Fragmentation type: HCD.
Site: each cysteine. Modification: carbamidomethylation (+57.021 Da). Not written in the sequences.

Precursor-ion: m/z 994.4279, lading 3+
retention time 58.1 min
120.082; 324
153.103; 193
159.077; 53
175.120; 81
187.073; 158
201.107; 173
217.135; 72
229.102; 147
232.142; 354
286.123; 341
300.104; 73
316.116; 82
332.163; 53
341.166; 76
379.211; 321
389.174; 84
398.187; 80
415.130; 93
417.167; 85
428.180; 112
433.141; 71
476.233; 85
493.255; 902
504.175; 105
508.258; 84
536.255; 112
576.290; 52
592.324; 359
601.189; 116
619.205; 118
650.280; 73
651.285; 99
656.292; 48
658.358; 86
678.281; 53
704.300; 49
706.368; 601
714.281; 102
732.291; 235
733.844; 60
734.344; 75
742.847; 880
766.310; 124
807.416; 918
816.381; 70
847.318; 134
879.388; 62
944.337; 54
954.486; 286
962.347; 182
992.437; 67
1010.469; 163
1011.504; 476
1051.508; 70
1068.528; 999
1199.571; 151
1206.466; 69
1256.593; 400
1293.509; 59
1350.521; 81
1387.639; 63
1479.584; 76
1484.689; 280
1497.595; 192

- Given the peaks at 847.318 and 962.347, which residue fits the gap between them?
  Delta = 115.029; match: aspartate (D) (residue mass 115.027).

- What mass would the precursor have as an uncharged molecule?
  M = (m/z − 1.00728) × 3 = 2980.262 Da.

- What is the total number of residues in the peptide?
  Residues: 28.

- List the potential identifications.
  GEEGMDIDDPFSGFPMGMGGFTNVNFGR
Chance of being right: 0.99

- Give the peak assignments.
  175.120,y1+
232.142,y2+
379.211,y3+
493.255,y4+
592.324,y5+
706.368,y6+
807.416,y7+
954.486,y8+
1011.504,y9+
1068.528,y10+
1199.571,y11+
1256.593,y12+
1387.639,y13+
1484.689,y14+
742.847,y14++
816.381,y15++
1010.469,y19++
187.073,b2+
316.116,b3+
504.175,b5+
619.205,b6+
732.291,b7+
847.318,b8+
962.347,b9+
1206.466,b11+
1293.509,b12+
1350.521,b13+
1497.595,b14+
476.233,y4-NH3+
1051.508,y10-NH3+
733.844,y14-H2O++
714.281,b7-H2O+
944.337,b9-H2O+
1479.584,b14-H2O+
159.077,a2+
704.300,a7+
201.107,internal PM-CO
229.102,internal PM
286.123,internal PMG
332.163,internal PFS
417.167,internal PMGM
433.141,internal EGMD
536.255,internal PFSGF
120.082,imm F
734.344,y14-H2O++ iso1